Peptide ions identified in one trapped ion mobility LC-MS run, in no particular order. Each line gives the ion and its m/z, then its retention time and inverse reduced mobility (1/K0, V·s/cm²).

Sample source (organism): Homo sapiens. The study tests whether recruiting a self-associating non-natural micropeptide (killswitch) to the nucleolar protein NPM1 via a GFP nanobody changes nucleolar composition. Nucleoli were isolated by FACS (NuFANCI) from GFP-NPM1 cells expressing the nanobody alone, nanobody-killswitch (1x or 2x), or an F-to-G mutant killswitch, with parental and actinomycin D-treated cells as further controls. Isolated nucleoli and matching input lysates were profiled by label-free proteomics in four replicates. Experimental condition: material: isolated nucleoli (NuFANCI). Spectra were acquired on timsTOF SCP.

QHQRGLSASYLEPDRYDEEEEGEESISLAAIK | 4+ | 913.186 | 38.8 min | 1.142
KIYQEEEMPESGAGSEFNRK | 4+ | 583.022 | 22.3 min | 0.855
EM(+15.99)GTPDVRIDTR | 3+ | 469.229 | 19.5 min | 0.792